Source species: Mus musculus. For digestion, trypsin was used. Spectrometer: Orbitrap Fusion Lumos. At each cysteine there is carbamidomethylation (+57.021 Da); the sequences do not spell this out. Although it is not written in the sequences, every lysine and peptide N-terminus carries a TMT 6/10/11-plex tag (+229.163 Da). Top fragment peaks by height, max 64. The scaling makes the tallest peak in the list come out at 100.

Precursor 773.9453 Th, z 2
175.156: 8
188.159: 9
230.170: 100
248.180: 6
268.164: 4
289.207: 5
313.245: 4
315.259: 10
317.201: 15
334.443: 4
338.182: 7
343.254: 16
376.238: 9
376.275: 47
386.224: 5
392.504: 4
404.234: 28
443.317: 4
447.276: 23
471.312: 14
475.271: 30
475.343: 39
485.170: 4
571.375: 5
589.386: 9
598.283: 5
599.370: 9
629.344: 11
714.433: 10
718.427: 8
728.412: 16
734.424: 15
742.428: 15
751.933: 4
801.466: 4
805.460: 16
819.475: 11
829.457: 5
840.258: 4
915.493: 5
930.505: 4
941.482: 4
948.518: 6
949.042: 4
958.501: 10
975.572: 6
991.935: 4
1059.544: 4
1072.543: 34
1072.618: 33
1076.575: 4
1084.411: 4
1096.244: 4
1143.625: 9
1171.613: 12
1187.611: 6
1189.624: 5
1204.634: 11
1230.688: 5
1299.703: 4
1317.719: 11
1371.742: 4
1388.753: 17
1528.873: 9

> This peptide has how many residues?
9 residues long.

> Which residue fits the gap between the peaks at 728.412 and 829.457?
Peak-to-peak difference 101.045; matches threonine (T), residue mass 101.048.

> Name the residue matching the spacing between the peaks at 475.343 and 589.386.
The residue matching the gap of 114.043 is asparagine (N), residue mass 114.043.

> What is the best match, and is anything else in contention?
1) LQQETENVK	0.99

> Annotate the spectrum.
230.170	whole tag
376.275	y1
475.343	y2
1072.543	b7
728.412	b4
343.254	b1
471.312	b2
1171.613	b8
819.475	y5
1204.634	y8
315.259	a1
958.501	b6
589.386	y3
599.370	b3
1143.625	a8
718.427	y4
1187.611	y8-NH3
948.518	y6
571.375	a3
829.457	b5
1076.575	y7
1059.544	y7-NH3
443.317	a2
930.505	y6-H2O
801.466	y5-H2O
941.482	b6-NH3

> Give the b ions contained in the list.
b1, b2, b3, b4, b5, b6, b7 and b8.

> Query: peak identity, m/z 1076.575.
m/z 1076.575 represents y7, namely the last 7 residues (QETENVK), charge 1+.